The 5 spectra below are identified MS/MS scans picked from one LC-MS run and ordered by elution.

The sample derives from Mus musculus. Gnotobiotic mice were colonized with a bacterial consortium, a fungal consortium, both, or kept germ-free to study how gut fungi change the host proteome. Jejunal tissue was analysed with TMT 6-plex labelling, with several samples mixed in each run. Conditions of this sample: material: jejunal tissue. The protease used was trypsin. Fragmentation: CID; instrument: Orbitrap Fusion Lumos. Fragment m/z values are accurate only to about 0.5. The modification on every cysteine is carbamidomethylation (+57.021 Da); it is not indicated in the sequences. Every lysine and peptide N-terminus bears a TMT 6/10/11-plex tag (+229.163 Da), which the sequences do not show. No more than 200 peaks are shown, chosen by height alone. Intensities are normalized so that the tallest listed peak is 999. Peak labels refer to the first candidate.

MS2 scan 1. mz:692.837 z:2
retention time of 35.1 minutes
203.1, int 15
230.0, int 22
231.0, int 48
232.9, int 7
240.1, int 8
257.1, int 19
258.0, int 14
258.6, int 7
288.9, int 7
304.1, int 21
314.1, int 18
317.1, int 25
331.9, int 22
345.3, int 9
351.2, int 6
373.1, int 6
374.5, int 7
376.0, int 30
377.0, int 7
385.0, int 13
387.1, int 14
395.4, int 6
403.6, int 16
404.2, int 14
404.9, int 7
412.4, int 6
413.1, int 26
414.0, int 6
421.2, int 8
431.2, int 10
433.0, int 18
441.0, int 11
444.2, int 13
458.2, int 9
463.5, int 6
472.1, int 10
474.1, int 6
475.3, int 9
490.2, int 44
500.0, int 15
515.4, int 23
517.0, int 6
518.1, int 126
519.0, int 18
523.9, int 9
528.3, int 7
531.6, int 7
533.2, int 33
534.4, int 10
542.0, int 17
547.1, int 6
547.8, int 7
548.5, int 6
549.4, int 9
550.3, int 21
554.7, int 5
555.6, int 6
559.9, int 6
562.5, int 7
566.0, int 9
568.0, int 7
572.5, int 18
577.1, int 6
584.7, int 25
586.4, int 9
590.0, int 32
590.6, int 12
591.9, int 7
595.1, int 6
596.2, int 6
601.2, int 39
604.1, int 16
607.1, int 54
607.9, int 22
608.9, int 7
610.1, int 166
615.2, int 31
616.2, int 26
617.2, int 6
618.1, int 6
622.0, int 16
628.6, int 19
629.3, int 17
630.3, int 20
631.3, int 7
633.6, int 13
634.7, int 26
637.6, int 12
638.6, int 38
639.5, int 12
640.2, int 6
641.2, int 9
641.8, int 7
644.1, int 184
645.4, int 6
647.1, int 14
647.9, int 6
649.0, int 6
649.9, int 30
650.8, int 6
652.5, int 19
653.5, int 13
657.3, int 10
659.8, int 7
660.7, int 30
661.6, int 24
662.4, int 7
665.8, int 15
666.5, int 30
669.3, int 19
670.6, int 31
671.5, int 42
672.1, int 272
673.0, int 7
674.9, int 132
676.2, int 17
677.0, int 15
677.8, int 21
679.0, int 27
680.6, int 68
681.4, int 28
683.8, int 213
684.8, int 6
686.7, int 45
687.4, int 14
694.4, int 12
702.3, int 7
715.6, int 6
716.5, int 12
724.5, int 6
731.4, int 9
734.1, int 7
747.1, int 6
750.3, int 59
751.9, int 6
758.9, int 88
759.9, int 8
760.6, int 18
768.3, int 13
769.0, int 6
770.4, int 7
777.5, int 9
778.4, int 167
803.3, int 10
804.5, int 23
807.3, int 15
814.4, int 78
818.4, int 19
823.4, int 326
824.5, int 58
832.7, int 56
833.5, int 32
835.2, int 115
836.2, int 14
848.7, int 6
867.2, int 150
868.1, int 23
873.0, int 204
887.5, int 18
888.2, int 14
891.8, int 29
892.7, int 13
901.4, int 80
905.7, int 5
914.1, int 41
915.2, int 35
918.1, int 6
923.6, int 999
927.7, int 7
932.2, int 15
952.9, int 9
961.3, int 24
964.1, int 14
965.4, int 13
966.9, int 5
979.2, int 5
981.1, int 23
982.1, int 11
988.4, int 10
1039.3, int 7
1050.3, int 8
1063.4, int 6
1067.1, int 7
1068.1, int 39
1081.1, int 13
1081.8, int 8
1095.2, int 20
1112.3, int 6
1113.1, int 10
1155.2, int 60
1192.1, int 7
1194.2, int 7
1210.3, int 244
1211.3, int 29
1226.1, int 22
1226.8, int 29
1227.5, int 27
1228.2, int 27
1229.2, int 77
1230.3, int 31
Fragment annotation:
y5	607.1
y7	867.2
y8	981.1
b1	317.1
b3	518.1
b4	615.2
b5	778.4
b6	835.2
b9	1210.3
y5-NH3	590.0
a2	376.0
a3	490.2
p-H2O²⁺	683.8
b3 M+1	519.0
y5 M+1	607.9
b6 M+1	836.2
y7 M+1	868.1
y8 M+1	982.1
b9 M+1	1211.3
Proposed peptide: SSNPYGPYDR
Estimated probability: 99%
Alternatives: none
PTMs: only the fixed ones; Chemical formula: C58[13C]4H90N15[15N]O20; Calculated monoisotopic mass: 1383.6622 Da; Bond coverage: 7 of 9

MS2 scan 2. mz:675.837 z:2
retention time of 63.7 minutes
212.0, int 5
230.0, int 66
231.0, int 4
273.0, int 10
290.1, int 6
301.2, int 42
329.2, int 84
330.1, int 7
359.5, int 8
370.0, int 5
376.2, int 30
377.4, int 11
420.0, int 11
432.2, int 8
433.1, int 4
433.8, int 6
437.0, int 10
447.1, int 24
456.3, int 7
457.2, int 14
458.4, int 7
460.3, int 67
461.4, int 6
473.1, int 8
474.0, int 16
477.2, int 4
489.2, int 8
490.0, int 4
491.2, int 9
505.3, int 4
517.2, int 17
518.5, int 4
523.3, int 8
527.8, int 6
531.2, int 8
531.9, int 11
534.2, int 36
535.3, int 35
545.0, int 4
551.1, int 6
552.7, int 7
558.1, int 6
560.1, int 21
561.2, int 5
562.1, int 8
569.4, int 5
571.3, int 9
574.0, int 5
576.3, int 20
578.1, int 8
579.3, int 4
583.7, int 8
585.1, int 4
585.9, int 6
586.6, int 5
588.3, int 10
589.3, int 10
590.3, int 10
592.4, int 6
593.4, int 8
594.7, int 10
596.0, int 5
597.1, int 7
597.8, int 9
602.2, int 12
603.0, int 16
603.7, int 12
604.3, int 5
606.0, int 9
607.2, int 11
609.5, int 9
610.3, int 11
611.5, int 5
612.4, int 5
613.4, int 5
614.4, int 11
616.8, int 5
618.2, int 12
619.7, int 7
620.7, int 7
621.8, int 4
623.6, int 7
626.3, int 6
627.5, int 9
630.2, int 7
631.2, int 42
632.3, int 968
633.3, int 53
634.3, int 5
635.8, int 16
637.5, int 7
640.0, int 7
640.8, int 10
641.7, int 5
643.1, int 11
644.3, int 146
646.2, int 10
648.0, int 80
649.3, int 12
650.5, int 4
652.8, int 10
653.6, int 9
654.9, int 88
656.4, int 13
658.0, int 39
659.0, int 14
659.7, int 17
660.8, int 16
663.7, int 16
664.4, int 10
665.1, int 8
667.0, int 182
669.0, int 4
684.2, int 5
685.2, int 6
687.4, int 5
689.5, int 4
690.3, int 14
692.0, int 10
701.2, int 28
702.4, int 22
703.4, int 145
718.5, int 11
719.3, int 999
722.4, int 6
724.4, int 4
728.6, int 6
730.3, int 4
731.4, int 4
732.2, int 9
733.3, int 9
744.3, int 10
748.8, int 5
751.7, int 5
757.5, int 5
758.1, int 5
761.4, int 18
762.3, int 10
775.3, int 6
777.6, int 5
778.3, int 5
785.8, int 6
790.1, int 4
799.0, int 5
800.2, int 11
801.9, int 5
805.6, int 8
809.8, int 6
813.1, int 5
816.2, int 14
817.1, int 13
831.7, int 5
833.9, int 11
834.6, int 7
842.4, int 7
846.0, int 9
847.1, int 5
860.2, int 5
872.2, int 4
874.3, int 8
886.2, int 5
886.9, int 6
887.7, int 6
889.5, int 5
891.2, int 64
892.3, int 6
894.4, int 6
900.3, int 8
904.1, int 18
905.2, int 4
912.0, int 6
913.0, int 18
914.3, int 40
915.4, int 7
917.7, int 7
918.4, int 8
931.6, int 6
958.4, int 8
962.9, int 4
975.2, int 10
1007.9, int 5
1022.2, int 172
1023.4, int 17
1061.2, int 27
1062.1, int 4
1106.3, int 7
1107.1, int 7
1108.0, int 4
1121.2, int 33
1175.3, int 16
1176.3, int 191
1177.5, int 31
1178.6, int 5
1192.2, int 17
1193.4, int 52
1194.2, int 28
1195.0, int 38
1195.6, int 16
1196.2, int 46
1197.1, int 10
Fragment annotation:
y5	648.0
y6	719.3
y8	891.2
y9	1022.2
b1	329.2
b2	460.3
b4	632.3
b5	703.4
b7	914.3
b8	1061.2
b9	1176.3
y4-NH3	534.2
y5-NH3	631.2
y6-H2O	701.2
a1	301.2
p-H2O²⁺	667.0
b2 M+1	461.4
b4 M+1	633.3
y8 M+1	892.3
b7 M+1	915.4
y9 M+1	1023.4
b8 M+1	1062.1
Proposed peptide: VMGDAPNFDR
Estimated probability: 99%
Alternatives: none
PTMs: only the fixed ones; Chemical formula: C55[13C]4H92N15[15N]O18S; Calculated monoisotopic mass: 1349.6601 Da; Bond coverage: 7 of 9

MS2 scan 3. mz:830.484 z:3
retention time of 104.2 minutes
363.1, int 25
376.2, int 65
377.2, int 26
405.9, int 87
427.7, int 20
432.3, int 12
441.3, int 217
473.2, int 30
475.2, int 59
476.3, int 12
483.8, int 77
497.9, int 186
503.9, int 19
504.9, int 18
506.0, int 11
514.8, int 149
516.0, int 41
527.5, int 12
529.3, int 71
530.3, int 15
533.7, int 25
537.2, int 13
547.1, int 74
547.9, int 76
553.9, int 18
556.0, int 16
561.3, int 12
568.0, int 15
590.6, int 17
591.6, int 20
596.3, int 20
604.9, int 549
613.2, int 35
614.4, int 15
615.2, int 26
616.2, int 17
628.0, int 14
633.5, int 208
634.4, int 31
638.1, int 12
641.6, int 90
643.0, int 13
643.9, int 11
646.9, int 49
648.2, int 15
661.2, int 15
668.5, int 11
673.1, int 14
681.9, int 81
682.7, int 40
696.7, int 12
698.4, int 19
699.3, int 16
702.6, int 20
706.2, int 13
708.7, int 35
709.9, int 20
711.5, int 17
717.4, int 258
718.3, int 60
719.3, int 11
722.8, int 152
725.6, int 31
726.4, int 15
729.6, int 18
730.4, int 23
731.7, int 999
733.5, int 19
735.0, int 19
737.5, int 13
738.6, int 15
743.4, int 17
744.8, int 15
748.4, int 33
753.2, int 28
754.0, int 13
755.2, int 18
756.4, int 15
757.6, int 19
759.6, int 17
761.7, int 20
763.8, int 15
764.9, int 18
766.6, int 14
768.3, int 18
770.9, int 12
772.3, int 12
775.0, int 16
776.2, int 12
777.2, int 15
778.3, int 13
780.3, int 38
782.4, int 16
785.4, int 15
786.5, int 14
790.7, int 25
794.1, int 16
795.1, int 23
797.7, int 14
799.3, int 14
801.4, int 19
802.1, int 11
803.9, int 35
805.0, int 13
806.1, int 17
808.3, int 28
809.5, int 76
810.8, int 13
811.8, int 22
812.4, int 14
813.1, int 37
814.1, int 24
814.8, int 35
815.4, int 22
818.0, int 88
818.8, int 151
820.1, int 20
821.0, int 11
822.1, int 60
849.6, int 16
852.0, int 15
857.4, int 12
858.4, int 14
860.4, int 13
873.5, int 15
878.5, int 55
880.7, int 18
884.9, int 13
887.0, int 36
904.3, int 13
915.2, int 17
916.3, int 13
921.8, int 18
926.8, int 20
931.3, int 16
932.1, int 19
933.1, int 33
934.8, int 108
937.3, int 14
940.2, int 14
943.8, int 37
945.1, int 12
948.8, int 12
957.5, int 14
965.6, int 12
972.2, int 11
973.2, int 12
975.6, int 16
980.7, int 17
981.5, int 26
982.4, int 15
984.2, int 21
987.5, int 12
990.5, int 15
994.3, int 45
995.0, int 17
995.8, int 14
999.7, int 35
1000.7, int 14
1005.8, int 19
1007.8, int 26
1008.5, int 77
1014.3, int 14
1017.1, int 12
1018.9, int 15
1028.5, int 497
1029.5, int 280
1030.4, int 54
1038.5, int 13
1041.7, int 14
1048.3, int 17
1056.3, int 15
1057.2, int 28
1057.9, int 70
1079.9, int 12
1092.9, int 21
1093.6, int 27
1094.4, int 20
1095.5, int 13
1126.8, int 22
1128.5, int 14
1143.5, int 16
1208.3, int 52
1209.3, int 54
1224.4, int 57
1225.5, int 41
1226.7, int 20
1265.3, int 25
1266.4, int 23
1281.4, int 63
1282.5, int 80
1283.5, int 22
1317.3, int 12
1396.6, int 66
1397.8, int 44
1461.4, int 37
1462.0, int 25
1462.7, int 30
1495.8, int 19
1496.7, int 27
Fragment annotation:
y1	376.2
y2	475.2
y4	717.4
y7	1028.5
y7²⁺	514.8
y10²⁺	641.6
y11	1396.6
y12²⁺	748.4
b3	529.3
b6²⁺	405.9
b7²⁺	441.3
b8²⁺	497.9
b9	1093.6
b10²⁺	604.9
b11²⁺	633.5
b12²⁺	681.9
b13²⁺	731.7
b16²⁺	887.0
b17-H2O²⁺	934.8
b13-H2O²⁺ or b13-NH3²⁺	722.8
y2 M+1	476.3
b3 M+1	530.3
y4 M+1	718.3
y7 M+1	1029.5
y11 M+1	1397.8
Proposed peptide: ALDSHGAIVDGPVPITIEVK
Estimated probability: 99%
Alternatives: none
PTMs: only the fixed ones; Chemical formula: C107[13C]8H191N25[15N]2O33; Calculated monoisotopic mass: 2488.4307 Da; Bond coverage: 12 of 19

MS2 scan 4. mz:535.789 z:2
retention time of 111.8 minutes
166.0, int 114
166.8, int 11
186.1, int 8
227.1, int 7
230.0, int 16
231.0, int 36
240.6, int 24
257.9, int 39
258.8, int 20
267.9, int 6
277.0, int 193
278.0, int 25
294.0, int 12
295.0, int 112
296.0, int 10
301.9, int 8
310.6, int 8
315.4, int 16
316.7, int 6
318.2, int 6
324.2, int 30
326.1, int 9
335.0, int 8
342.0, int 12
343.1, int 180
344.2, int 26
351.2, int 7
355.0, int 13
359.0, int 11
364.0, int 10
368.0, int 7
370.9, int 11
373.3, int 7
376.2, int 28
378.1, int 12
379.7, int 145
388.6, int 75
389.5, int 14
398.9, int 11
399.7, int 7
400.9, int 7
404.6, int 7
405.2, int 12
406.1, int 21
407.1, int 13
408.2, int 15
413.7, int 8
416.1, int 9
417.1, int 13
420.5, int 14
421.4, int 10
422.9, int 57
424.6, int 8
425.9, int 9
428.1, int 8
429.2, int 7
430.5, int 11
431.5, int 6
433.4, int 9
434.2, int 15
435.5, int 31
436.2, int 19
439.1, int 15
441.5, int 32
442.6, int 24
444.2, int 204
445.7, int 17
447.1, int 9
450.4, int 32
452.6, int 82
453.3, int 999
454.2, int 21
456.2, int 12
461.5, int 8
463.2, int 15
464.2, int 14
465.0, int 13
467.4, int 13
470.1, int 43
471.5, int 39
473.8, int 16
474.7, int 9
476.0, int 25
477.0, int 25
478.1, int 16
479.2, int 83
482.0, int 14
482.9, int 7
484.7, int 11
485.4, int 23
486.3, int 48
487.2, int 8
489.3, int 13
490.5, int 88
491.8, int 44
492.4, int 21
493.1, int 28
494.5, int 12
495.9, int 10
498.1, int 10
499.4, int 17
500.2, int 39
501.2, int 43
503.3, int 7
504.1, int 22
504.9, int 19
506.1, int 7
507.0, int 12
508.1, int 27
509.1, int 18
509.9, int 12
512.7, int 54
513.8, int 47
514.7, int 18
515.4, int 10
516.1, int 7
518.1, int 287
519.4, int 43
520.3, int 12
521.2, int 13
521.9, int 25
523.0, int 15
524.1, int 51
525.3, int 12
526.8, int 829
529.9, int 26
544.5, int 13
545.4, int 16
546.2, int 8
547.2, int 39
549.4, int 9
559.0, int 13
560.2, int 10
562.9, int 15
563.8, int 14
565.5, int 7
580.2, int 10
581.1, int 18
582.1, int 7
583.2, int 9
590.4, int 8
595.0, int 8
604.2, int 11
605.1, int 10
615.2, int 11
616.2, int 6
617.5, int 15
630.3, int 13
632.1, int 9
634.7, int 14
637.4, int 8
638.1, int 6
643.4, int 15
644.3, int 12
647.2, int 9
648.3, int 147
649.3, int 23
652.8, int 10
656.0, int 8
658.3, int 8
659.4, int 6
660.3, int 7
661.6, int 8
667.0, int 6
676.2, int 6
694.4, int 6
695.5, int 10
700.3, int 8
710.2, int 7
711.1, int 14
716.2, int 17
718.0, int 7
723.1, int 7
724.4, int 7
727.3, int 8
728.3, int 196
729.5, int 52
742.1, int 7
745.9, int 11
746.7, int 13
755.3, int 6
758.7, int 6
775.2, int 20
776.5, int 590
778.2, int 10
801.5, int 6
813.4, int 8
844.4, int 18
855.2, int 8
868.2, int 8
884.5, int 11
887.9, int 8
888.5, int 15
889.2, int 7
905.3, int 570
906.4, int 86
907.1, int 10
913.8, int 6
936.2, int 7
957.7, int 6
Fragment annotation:
y1	166.0
y2	295.0
y3	422.9
y4	524.1
y6	728.3
b1	343.1
b2	490.5
b3	547.2
b4	648.3
b5	776.5
b6	905.3
y2-H2O	277.0
y3-NH3	406.1
a3	519.4
p-H2O²⁺	526.8
y4 M+1	525.3
b4 M+1	649.3
y6 M+1	729.5
b6 M+1	906.4
Proposed peptide: IFGTQEF
Estimated probability: 99%
Alternatives: none
PTMs: only the fixed ones; Chemical formula: C48[13C]4H76N9[15N]O14; Calculated monoisotopic mass: 1069.5647 Da; Bond coverage: 6 of 6

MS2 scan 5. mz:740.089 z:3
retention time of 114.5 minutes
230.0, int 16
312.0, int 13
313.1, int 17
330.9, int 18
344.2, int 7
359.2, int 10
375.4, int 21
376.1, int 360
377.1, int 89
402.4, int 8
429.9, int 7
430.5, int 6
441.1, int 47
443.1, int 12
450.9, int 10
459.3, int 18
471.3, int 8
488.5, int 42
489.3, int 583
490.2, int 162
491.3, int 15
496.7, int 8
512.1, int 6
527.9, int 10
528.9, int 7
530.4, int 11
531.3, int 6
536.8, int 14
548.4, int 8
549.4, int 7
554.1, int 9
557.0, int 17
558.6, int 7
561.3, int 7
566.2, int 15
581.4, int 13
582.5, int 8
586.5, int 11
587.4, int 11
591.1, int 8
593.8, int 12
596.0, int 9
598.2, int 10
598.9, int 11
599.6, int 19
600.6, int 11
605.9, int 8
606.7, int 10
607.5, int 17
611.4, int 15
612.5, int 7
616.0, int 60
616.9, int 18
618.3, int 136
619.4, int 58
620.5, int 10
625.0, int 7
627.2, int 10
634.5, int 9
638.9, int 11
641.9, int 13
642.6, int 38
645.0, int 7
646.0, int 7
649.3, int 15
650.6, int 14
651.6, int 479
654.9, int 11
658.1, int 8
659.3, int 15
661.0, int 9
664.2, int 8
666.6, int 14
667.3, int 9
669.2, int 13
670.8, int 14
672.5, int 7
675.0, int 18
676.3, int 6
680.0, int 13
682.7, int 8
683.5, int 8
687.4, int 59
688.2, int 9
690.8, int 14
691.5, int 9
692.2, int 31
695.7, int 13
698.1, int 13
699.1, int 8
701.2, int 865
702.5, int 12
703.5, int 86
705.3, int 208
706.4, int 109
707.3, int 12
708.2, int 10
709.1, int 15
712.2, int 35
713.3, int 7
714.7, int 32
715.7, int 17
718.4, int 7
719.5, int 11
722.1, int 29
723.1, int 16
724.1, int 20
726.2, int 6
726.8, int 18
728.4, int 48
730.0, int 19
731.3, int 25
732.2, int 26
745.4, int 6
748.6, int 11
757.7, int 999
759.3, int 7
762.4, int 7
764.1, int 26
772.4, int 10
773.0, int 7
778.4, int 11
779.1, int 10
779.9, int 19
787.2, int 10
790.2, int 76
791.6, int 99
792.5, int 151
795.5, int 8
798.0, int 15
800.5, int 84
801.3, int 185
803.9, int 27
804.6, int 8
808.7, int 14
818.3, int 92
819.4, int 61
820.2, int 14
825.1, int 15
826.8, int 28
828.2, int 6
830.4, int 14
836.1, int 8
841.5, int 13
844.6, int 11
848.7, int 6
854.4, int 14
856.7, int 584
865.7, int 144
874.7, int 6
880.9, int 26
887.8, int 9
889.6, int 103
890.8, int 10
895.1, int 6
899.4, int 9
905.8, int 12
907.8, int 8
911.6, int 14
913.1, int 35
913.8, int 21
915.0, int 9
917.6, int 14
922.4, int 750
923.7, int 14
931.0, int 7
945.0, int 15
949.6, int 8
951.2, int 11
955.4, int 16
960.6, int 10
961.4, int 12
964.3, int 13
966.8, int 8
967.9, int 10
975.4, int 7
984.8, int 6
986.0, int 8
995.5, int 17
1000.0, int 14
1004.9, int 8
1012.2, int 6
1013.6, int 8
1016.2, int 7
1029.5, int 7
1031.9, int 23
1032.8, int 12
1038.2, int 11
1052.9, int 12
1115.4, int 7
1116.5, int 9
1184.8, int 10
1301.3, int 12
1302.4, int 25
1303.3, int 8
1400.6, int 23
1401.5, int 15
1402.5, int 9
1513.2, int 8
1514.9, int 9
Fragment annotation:
y1	376.1
y2	489.3
y3	618.3
y4	705.3
y5	818.3
y11²⁺	714.7
b6	790.2
b10²⁺	616.0
b11²⁺	651.6
b12	1400.6
b12²⁺	701.2
b13²⁺	757.7
b15²⁺	865.7
b16²⁺	922.4
y4-H2O	687.4
y5-H2O	800.5
b15-H2O²⁺	856.7
b14²⁺ or y5-NH3	801.3
y1 M+1	377.1
y2 M+1	490.2
y3 M+1	619.4
y4 M+1	706.4
y5 M+1	819.4
b12 M+1	1401.5
Proposed peptide: TVTTASPLDDAVLSELK
Estimated probability: 99%
Alternatives: none
PTMs: only the fixed ones; Chemical formula: C92[13C]8H170N20[15N]2O33; Calculated monoisotopic mass: 2217.2510 Da; Bond coverage: 8 of 16